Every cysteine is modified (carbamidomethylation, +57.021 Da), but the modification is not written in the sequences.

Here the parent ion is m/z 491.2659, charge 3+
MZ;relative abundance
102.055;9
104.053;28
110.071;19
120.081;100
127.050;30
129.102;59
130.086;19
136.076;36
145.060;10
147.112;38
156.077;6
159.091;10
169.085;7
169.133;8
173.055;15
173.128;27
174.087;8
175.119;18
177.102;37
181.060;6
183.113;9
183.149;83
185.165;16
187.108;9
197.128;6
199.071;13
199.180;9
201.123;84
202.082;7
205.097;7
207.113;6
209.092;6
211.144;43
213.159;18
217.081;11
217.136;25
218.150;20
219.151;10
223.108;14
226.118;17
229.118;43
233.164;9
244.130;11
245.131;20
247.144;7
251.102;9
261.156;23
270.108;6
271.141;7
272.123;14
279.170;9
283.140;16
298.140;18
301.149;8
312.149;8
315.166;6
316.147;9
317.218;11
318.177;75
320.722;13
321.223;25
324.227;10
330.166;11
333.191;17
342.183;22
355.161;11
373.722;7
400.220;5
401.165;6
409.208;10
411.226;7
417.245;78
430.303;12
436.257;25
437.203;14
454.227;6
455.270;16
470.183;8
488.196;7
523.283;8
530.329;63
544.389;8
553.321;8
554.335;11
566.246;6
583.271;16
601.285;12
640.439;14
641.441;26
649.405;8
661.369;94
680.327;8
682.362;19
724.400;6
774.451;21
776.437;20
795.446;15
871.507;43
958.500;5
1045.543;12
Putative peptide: GDVESIPIMLVGNK (favoured, 80%); or GSVEDIPIMLVGNK (outside chance, 10%)
Observed mass: 1470.776 Da
Explained peaks (top candidate): 102.055 [imm(E)], 104.053 [imm(M)], 129.102 [y1-H2O], 130.086 [y1-NH3], 145.060 [a2], 147.112 [y1], 173.055 [b2], 244.130 [a3], 261.156 [y2], 271.141 [int. VGN], 272.123 [b3], 301.149 [y3-NH3], 318.177 [y3], 324.227 [int. IPI], 330.166 [int. ESI], 342.183 [int. PIM], 400.220 [y4-NH3], 401.165 [b4], 417.245 [y4], 436.257 [y8^2+], 455.270 [int. IPIM], 470.183 [b5-H2O], 488.196 [b5], 530.329 [y5], 554.335 [int. PIMLV], 583.271 [b6-H2O], 601.285 [b6], 661.369 [y6], 680.327 [b7-H2O], 774.451 [y7], 871.507 [y8]

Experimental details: Organism: Mus musculus. Experimental condition: material: whole brain; genotype: wild type (Grb2 fl/fl control). Proteins were cut into peptides with trypsin. Spectra were recorded on Q Exactive Plus using HCD fragmentation.